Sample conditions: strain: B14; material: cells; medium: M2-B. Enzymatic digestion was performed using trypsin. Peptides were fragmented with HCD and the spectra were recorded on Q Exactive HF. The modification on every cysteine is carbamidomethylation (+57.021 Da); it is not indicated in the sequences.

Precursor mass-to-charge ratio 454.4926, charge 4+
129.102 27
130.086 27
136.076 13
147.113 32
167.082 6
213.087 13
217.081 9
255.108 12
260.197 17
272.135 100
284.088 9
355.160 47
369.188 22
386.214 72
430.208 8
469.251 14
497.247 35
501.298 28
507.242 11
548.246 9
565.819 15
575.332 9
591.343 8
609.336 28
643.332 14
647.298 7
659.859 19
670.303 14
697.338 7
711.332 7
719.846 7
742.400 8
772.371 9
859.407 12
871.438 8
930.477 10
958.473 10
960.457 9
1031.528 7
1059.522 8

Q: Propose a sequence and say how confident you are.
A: RDPQTSEFRPNQVIK
Conf.: 0.99
Other contenders: none

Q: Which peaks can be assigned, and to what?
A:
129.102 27 y1-18
130.086 27 y1-17
136.076 13 ?
147.113 32 y1
167.082 6 ?
213.087 13 internal DP
217.081 9 internal SE
255.108 12 b2-17
260.197 17 y2
272.135 100 b2
284.088 9 ?
355.160 47 ?
369.188 22 b3
386.214 72 ?
430.208 8 ?
469.251 14 a4
497.247 35 b4
501.298 28 y8(2+)
507.242 11 ?
548.246 9 ?
565.819 15 y9(2+)
575.332 9 ?
591.343 8 ?
609.336 28 y10(2+)
643.332 14 ?
647.298 7 ?
659.859 19 y11(2+)
670.303 14 ?
697.338 7 ?
711.332 7 ?
719.846 7 b12-18(2+)
742.400 8 ?
772.371 9 ?
859.407 12 ?
871.438 8 ?
930.477 10 ?
958.473 10 ?
960.457 9 ?
1031.528 7 ?
1059.522 8 ?

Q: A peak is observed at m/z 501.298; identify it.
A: The peak at m/z 501.298 is y8(2+): the last 8 residues (FRPNQVIK), charge 2+.

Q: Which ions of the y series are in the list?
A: y1, y2, y8, y9, y10 and y11.

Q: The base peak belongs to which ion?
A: The peak at m/z 272.135 is b2: the first 2 residues (RD), charge 1+.

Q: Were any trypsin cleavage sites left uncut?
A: Missed after R1; count 1.